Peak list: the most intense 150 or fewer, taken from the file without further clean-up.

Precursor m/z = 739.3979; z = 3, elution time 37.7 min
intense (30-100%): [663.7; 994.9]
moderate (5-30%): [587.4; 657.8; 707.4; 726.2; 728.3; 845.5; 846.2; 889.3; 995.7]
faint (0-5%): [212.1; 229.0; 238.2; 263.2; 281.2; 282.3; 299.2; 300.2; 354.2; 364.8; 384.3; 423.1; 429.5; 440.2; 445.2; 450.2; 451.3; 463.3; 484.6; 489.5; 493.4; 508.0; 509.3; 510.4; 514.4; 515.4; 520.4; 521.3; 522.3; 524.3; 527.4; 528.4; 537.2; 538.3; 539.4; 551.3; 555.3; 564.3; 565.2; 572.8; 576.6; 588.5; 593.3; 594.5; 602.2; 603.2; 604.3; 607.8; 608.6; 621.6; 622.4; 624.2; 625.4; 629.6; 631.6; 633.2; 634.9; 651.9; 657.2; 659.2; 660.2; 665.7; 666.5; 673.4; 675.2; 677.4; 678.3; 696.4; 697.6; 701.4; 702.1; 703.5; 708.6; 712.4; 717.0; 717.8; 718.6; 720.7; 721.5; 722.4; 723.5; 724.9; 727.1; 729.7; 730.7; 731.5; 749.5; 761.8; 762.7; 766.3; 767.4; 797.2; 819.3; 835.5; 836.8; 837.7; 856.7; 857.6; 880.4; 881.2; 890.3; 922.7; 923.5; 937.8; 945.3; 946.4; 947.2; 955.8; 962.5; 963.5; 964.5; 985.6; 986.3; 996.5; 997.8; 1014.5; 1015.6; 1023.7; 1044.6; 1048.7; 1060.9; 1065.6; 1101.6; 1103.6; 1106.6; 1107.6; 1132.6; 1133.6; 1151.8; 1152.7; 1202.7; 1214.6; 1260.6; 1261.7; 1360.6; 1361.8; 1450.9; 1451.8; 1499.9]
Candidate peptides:
* PMPNSPAAPTTPVVKPAAPSTGK [0.90]
Mass error: +2.2 ppm
Share of listed intensity explained: 64%
Cleavages seen: 8 of 22
Precursor neutral mass: 2215.172 Da
Order taken from the database: P3-N4, P6-A7, P9-T11, P12-K15, P16-K23
Assigned peaks: 728.3 y8, 576.6 y12++, 726.2 y15++, 761.8 y16++, 845.5 y18++, 889.3 y19++, 994.9 y21++, 663.7 y21+++, 707.4 y22+++, 657.8 y21-NH3+++ or y21-H2O+++

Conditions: Sample organism: Bacteroides thetaiotaomicron. Sample details: strain: 3731. For digestion, trypsin was used. Note that the data were acquired on LTQ Orbitrap Classic with CID fragmentation. The fragment scans are low resolution (about ±0.5 m/z).